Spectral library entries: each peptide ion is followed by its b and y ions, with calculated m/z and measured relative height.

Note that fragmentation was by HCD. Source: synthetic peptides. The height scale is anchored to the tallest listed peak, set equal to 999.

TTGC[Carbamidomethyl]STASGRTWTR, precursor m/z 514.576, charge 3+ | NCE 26
m/z:203.1026; abundance:123; assignment:b_2
m/z:260.1241; abundance:2; assignment:b_3
m/z:388.7117; abundance:4; assignment:y_6²⁺
m/z:420.1548; abundance:3; assignment:b_4
m/z:432.2278; abundance:12; assignment:y_7²⁺
m/z:467.7463; abundance:23; assignment:y_8²⁺
m/z:518.2701; abundance:48; assignment:y_9²⁺
m/z:561.7861; abundance:165; assignment:y_10²⁺
m/z:563.2936; abundance:4; assignment:y_4
m/z:641.8015; abundance:138; assignment:y_11²⁺
m/z:670.3122; abundance:999; assignment:y_12²⁺
m/z:720.8361; abundance:122; assignment:y_13²⁺

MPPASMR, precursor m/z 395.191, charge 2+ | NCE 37
m/z:175.1190; abundance:324; assignment:y_1
m/z:281.1443; abundance:140; assignment:y_5²⁺
m/z:329.6707; abundance:82; assignment:y_6²⁺
m/z:393.1915; abundance:114; assignment:y_3
m/z:464.2286; abundance:183; assignment:y_4
m/z:561.2814; abundance:999; assignment:y_5
m/z:658.3341; abundance:181; assignment:y_6

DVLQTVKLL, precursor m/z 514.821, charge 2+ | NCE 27
m/z:132.1019; abundance:327; assignment:y_1
m/z:215.1026; abundance:999; assignment:b_2
m/z:245.1860; abundance:359; assignment:y_2
m/z:328.1867; abundance:319; assignment:b_3
m/z:351.2314; abundance:86; assignment:y_6²⁺
m/z:373.2809; abundance:336; assignment:y_3
m/z:392.7318; abundance:118; assignment:b_7²⁺
m/z:407.7735; abundance:691; assignment:y_7²⁺
m/z:449.2738; abundance:24; assignment:b_8²⁺
m/z:456.2453; abundance:92; assignment:b_4
m/z:472.3493; abundance:167; assignment:y_4
m/z:557.2930; abundance:104; assignment:b_5
m/z:573.3970; abundance:645; assignment:y_5
m/z:656.3614; abundance:178; assignment:b_6
m/z:701.4556; abundance:485; assignment:y_6
m/z:784.4564; abundance:48; assignment:b_7
m/z:814.5397; abundance:434; assignment:y_7
m/z:897.5404; abundance:260; assignment:b_8

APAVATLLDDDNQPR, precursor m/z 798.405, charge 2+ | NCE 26
m/z:169.0972; abundance:374; assignment:b_2
m/z:175.1190; abundance:25; assignment:y_1
m/z:240.1343; abundance:698; assignment:b_3
m/z:272.1717; abundance:359; assignment:y_2
m/z:339.2027; abundance:999; assignment:b_4
m/z:400.2303; abundance:57; assignment:y_3
m/z:410.2398; abundance:498; assignment:b_5
m/z:486.7227; abundance:4; assignment:y_8²⁺
m/z:511.2875; abundance:225; assignment:b_6
m/z:514.2732; abundance:183; assignment:y_4
m/z:543.2647; abundance:10; assignment:y_9²⁺
m/z:593.7886; abundance:16; assignment:y_10²⁺
m/z:624.3715; abundance:264; assignment:b_7
m/z:629.3002; abundance:151; assignment:y_5
m/z:629.3071; abundance:151; assignment:y_11²⁺
m/z:678.8413; abundance:36; assignment:y_12²⁺
m/z:714.3599; abundance:8; assignment:y_13²⁺
m/z:737.4556; abundance:122; assignment:b_8
m/z:744.3271; abundance:223; assignment:y_6
m/z:762.8863; abundance:190; assignment:y_14²⁺
m/z:852.4825; abundance:58; assignment:b_9
m/z:859.3541; abundance:644; assignment:y_7
m/z:967.5095; abundance:20; assignment:b_10
m/z:972.4381; abundance:828; assignment:y_8
m/z:1082.5364; abundance:24; assignment:b_11
m/z:1085.5222; abundance:374; assignment:y_9
m/z:1186.5698; abundance:642; assignment:y_10
m/z:1196.5793; abundance:11; assignment:b_12
m/z:1257.6069; abundance:726; assignment:y_11
m/z:1324.6379; abundance:46; assignment:b_13
m/z:1356.6754; abundance:143; assignment:y_12
m/z:1427.7125; abundance:129; assignment:y_13
m/z:1524.7653; abundance:4; assignment:y_14

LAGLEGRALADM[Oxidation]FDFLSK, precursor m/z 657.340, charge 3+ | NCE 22
m/z:185.1284; abundance:273; assignment:b_2
m/z:234.1448; abundance:36; assignment:y_2
m/z:242.1499; abundance:89; assignment:b_3
m/z:355.2340; abundance:61; assignment:b_4
m/z:441.2638; abundance:41; assignment:b_9²⁺
m/z:476.7823; abundance:28; assignment:b_10²⁺
m/z:484.2766; abundance:33; assignment:b_5
m/z:509.7311; abundance:49; assignment:y_8²⁺
m/z:534.2958; abundance:49; assignment:b_11²⁺
m/z:545.2497; abundance:40; assignment:y_9²⁺
m/z:607.8135; abundance:32; assignment:b_12²⁺
m/z:609.3243; abundance:23; assignment:y_5
m/z:743.8716; abundance:150; assignment:y_13²⁺
m/z:756.3926; abundance:47; assignment:y_6
m/z:808.3929; abundance:423; assignment:y_14²⁺
m/z:864.9349; abundance:65; assignment:y_15²⁺
m/z:893.4456; abundance:999; assignment:y_16²⁺
m/z:903.4280; abundance:33; assignment:y_7
m/z:928.9642; abundance:294; assignment:y_17²⁺
m/z:952.5574; abundance:32; assignment:b_10

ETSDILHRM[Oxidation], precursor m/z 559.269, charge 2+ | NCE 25
m/z:166.0532; abundance:154; assignment:y_1
m/z:231.0975; abundance:206; assignment:b_2
m/z:318.1296; abundance:18; assignment:b_3
m/z:322.1544; abundance:402; assignment:y_2
m/z:343.1943; abundance:109; assignment:y_5²⁺
m/z:400.7078; abundance:96; assignment:y_6²⁺
m/z:433.1565; abundance:291; assignment:b_4
m/z:444.2238; abundance:650; assignment:y_7²⁺
m/z:459.2133; abundance:859; assignment:y_3
m/z:476.7460; abundance:228; assignment:b_8²⁺
m/z:494.7477; abundance:418; assignment:y_8²⁺
m/z:546.2406; abundance:243; assignment:b_5
m/z:572.2973; abundance:999; assignment:y_4
m/z:659.3246; abundance:90; assignment:b_6
m/z:685.3814; abundance:354; assignment:y_5
m/z:796.3835; abundance:155; assignment:b_7
m/z:800.4083; abundance:217; assignment:y_6
m/z:887.4404; abundance:641; assignment:y_7
m/z:952.4847; abundance:92; assignment:b_8
m/z:988.4880; abundance:32; assignment:y_8

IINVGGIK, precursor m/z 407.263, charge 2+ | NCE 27
m/z:147.1128; abundance:63; assignment:y_1
m/z:227.1754; abundance:141; assignment:b_2
m/z:260.1969; abundance:18; assignment:y_2
m/z:317.2183; abundance:24; assignment:y_3
m/z:341.2183; abundance:25; assignment:b_3
m/z:350.7213; abundance:19; assignment:y_7²⁺
m/z:374.2398; abundance:136; assignment:y_4
m/z:473.3082; abundance:84; assignment:y_5
m/z:587.3511; abundance:999; assignment:y_6
m/z:700.4352; abundance:404; assignment:y_7

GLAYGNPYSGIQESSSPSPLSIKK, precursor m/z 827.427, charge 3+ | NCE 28
m/z:147.1128; abundance:42; assignment:y_1
m/z:171.1128; abundance:358; assignment:b_2
m/z:242.1499; abundance:431; assignment:b_3
m/z:275.2078; abundance:63; assignment:y_2
m/z:405.2133; abundance:60; assignment:b_4
m/z:435.2764; abundance:33; assignment:y_8²⁺
m/z:462.2347; abundance:28; assignment:b_5
m/z:475.3239; abundance:45; assignment:y_4
m/z:565.8244; abundance:21; assignment:y_11²⁺
m/z:576.2776; abundance:45; assignment:b_6
m/z:630.3457; abundance:17; assignment:y_12²⁺
m/z:685.4607; abundance:60; assignment:y_6
m/z:694.3750; abundance:46; assignment:y_13²⁺
m/z:750.9171; abundance:17; assignment:y_14²⁺
m/z:779.4278; abundance:69; assignment:y_15²⁺
m/z:822.9438; abundance:90; assignment:y_16²⁺
m/z:836.3937; abundance:18; assignment:b_8
m/z:869.5455; abundance:165; assignment:y_8
m/z:904.4755; abundance:66; assignment:y_17²⁺
m/z:953.0018; abundance:999; assignment:y_18²⁺
m/z:956.5775; abundance:64; assignment:y_9
m/z:1010.0233; abundance:189; assignment:y_19²⁺
m/z:1038.5341; abundance:506; assignment:y_20²⁺
m/z:1043.6095; abundance:62; assignment:y_10
m/z:1093.5312; abundance:44; assignment:b_11
m/z:1120.0657; abundance:212; assignment:y_21²⁺
m/z:1130.6416; abundance:58; assignment:y_11
m/z:1155.5842; abundance:181; assignment:y_22²⁺
m/z:1387.7427; abundance:73; assignment:y_13
m/z:1557.8483; abundance:25; assignment:y_15
m/z:1644.8802; abundance:25; assignment:y_16

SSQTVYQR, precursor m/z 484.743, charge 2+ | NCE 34
m/z:175.0713; abundance:121; assignment:b_2
m/z:175.1190; abundance:999; assignment:y_1
m/z:303.1775; abundance:299; assignment:y_2
m/z:466.2408; abundance:877; assignment:y_3
m/z:565.3093; abundance:471; assignment:y_4
m/z:666.3569; abundance:933; assignment:y_5
m/z:794.4155; abundance:373; assignment:y_6

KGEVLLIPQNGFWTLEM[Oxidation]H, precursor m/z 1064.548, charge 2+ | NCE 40
m/z:156.0768; abundance:999; assignment:y_1
m/z:186.1237; abundance:141; assignment:b_2
m/z:303.1122; abundance:329; assignment:y_2
m/z:315.1663; abundance:547; assignment:b_3
m/z:414.2347; abundance:542; assignment:b_4
m/z:432.1548; abundance:127; assignment:y_3
m/z:527.3188; abundance:869; assignment:b_5
m/z:545.2388; abundance:152; assignment:y_4
m/z:640.4028; abundance:967; assignment:b_6
m/z:646.2865; abundance:149; assignment:y_5
m/z:753.4869; abundance:472; assignment:b_7
m/z:832.3658; abundance:116; assignment:y_6
m/z:1150.4987; abundance:26; assignment:y_9
m/z:1375.6100; abundance:52; assignment:y_11

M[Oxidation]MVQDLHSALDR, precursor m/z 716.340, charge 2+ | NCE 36
m/z:175.1190; abundance:999; assignment:y_1
m/z:279.0832; abundance:941; assignment:b_2
m/z:290.1459; abundance:76; assignment:y_2
m/z:378.1516; abundance:242; assignment:b_3
m/z:474.2671; abundance:198; assignment:y_4
m/z:527.7675; abundance:76; assignment:y_9²⁺
m/z:561.2991; abundance:786; assignment:y_5
m/z:698.3580; abundance:917; assignment:y_6
m/z:811.4421; abundance:733; assignment:y_7
m/z:926.4690; abundance:676; assignment:y_8
m/z:1054.5276; abundance:613; assignment:y_9
m/z:1153.5961; abundance:518; assignment:y_10

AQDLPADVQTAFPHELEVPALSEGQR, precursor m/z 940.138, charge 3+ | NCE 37
m/z:175.1190; abundance:61; assignment:y_1
m/z:200.1030; abundance:437; assignment:b_2
m/z:245.1244; abundance:4; assignment:y_4²⁺
m/z:303.1775; abundance:8; assignment:y_2
m/z:315.1299; abundance:999; assignment:b_3
m/z:360.1990; abundance:123; assignment:y_3
m/z:428.2140; abundance:28; assignment:b_4
m/z:429.2274; abundance:15; assignment:y_8²⁺
m/z:489.2416; abundance:22; assignment:y_4
m/z:576.2736; abundance:71; assignment:y_5
m/z:689.3577; abundance:39; assignment:y_6
m/z:732.8757; abundance:38; assignment:y_13²⁺
m/z:760.3948; abundance:29; assignment:y_7
m/z:781.4021; abundance:54; assignment:y_14²⁺
m/z:854.9363; abundance:15; assignment:y_15²⁺
m/z:857.4476; abundance:469; assignment:y_8
m/z:890.4548; abundance:5; assignment:y_16²⁺
m/z:940.9787; abundance:8; assignment:y_17²⁺
m/z:956.5160; abundance:138; assignment:y_9
m/z:1005.0080; abundance:8; assignment:y_18²⁺
m/z:1054.5422; abundance:18; assignment:y_19²⁺
m/z:1085.5586; abundance:101; assignment:y_10
m/z:1112.0557; abundance:6; assignment:y_20²⁺
m/z:1147.5742; abundance:5; assignment:y_21²⁺
m/z:1165.5868; abundance:6; assignment:b_22²⁺
m/z:1196.1006; abundance:30; assignment:y_22²⁺
m/z:1198.6426; abundance:146; assignment:y_11
m/z:1252.6426; abundance:9; assignment:y_23²⁺
m/z:1327.6852; abundance:90; assignment:y_12
m/z:1464.7441; abundance:44; assignment:y_13
m/z:1561.7969; abundance:336; assignment:y_14
m/z:1708.8654; abundance:60; assignment:y_15
m/z:1779.9025; abundance:25; assignment:y_16
m/z:1880.9501; abundance:22; assignment:y_17